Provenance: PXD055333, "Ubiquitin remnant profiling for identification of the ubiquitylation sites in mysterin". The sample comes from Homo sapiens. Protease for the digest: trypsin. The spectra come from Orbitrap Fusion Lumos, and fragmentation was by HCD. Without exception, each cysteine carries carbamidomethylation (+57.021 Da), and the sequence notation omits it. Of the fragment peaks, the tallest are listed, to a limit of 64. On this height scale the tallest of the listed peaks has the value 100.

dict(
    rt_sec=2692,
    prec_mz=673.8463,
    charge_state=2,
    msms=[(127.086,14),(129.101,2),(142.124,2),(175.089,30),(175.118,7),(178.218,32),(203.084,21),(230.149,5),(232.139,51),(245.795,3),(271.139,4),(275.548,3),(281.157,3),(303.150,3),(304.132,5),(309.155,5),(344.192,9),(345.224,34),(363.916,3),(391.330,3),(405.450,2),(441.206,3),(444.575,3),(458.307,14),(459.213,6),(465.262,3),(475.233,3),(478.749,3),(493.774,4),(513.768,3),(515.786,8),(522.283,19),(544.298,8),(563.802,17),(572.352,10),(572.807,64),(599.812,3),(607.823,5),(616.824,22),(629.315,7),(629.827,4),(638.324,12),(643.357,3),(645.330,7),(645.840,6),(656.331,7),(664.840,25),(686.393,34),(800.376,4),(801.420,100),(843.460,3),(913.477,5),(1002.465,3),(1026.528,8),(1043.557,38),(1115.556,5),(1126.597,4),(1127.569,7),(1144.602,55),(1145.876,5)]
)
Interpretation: AMTK(gg)DNNLLGR
Est. probability: 99%
Not ruled out: none found
Elemental formula: C54H95N19O19S
Matched intensity: 75%
Bonds covered: 10 of 10
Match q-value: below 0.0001
Order not fixed by the main ion series: none
Identified fragments: 175.089 [a2], 175.118 [y1], 203.084 [b2], 232.139 [y2], 304.132 [b3], 344.192 [TK(gg) internal], 345.224 [y3], 458.307 [y4], 475.233 [MTK(gg) internal], 513.768 [y8-NH3^2+], 522.283 [y8^2+], 563.802 [y9-H2O^2+], 572.352 [y5], 572.807 [y9^2+], 629.315 [y10-H2O^2+], 638.324 [y10^2+], 664.840 [prec-H2O^2+], 686.393 [y6], 801.420 [y7], 1002.465 [b8], 1026.528 [y8-NH3], 1043.557 [y8], 1115.556 [b9], 1126.597 [y9-H2O], 1127.569 [y9-NH3], 1144.602 [y9]